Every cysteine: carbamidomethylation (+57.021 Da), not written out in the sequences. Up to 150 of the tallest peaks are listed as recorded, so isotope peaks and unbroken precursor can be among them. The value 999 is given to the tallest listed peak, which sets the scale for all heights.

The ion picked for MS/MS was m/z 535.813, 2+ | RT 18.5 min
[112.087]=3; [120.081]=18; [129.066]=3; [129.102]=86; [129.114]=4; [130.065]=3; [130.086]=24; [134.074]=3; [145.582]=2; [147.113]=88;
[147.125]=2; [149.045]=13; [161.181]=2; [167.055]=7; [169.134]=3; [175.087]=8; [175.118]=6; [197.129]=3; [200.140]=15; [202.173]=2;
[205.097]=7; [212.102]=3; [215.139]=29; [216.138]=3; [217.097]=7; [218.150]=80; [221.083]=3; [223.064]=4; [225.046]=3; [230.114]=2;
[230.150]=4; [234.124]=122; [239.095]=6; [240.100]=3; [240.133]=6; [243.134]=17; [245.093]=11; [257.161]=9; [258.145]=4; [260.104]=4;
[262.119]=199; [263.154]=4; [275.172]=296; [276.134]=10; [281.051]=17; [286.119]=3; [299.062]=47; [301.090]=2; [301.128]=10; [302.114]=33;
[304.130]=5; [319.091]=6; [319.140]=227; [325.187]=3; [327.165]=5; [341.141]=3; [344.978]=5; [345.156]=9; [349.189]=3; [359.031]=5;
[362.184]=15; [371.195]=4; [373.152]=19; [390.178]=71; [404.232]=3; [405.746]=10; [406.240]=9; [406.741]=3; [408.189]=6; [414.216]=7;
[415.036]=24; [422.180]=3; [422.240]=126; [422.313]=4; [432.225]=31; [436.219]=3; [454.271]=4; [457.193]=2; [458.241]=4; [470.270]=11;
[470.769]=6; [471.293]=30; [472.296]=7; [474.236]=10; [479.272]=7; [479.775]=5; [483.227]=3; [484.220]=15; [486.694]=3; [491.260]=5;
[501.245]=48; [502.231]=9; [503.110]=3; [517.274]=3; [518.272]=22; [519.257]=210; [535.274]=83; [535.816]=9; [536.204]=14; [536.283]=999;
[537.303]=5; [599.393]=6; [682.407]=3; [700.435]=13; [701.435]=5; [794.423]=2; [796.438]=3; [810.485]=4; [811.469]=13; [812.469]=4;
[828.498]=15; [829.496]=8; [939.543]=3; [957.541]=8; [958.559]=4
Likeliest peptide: IEQTKPVQK, 0.99
Modifications: none
Elemental formula: C47H83N13O15
Calculated monoisotopic mass: 1069.6132 Da
Intensity explained: 21%
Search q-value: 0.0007
Source protein: Strictosidine synthase conserved region domain-containing protein (A0A8R2APC6)
Neutral mass: 1069.611 Da
Order taken from the database: P6-V7
Fragment annotation: 275.172 [y2], 147.113 [y1], 129.102 [y1-H2O], 471.293 [y4], 215.139 [a2], 130.086 [y1-NH3], 243.134 [b2], 828.498 [y7], 811.469 [y7-NH3], 700.435 [y6], 470.270 [y8-H2O^2+], 405.746 [y7-H2O^2+], 406.240 [y7-NH3^2+], 257.161 [y2-H2O], 535.816 [parent^2+], 957.541 [y8], 829.496 [y7 M+1], 472.296 [y4 M+1], 479.272 [y8^2+], 599.393 [y5], 470.769 [y8-H2O^2+ M+1], 701.435 [y6 M+1], 479.775 [y8^2+ M+1], 258.145 [y2-NH3], 454.271 [y4-NH3], 371.195 [b3], 812.469 [y7-NH3 M+1], 810.485 [y7-H2O], 406.741 [y7-NH3^2+ M+1], 325.187 [internal PVQ]

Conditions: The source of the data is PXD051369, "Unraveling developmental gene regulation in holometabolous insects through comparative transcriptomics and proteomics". Taxon: Bombyx mori. The sample: material: whole animal; time: egg, freshly laid (white); stage: egg. Cleaved with trypsin. Instrument = Orbitrap Exploris 480; fragmentation = HCD.